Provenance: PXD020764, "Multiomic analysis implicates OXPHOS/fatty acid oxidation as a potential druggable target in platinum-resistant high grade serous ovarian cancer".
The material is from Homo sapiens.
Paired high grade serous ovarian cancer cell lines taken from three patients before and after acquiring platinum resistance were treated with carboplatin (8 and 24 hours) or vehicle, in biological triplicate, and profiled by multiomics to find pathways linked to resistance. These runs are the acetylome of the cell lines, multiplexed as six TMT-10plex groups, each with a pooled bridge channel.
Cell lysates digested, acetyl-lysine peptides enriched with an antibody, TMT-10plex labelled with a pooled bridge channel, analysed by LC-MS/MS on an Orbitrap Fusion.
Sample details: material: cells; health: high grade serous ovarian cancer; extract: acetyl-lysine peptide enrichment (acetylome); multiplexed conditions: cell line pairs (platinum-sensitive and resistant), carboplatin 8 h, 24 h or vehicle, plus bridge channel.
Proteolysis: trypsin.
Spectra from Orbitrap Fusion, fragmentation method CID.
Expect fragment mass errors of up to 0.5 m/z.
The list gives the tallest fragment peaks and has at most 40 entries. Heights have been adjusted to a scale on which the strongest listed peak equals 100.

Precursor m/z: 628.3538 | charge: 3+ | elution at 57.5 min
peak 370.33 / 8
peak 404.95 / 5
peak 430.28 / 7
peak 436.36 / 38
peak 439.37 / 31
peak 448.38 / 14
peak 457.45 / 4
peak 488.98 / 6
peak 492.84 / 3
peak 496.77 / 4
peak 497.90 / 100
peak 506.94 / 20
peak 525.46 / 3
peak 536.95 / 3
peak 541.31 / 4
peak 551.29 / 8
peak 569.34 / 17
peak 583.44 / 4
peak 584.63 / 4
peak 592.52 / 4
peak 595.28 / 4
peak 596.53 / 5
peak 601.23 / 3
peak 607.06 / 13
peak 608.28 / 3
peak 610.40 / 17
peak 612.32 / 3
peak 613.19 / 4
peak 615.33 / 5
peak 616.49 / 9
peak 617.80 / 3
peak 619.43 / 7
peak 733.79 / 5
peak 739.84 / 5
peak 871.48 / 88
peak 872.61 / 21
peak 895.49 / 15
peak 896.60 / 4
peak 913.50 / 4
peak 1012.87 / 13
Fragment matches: 871.48 y7+; 436.36 y7++; 913.50 b7+; 457.45 b7++; 1012.87 b8+ +V; 506.94 b8++; 895.49 b7-H2O+; 497.90 b8-H2O++; 610.40 a4+; 448.38 b7-H2O++ or y12+++; 872.61 y7+ 13C; 896.60 b7-H2O+ 13C
Leading candidate: (tmt)-LPTPTSSVPAQK(ac)TER - 0.90
Modifications: a TMT 6/10/11-plex tag on the N-terminus and acetylation on K12
Molecular formula: C79[13C]4H140N21[15N]O27
Calculated monoisotopic mass: 1882.0363 Da
Precursor mass error: +1.7 ppm
Backbone bonds with an ion: 2 of 14
Protein: WW domain-containing adapter protein with coiled-coil (WAC, Q9BTA9)
Location: 291-305
Observed mass: 1882.040 Da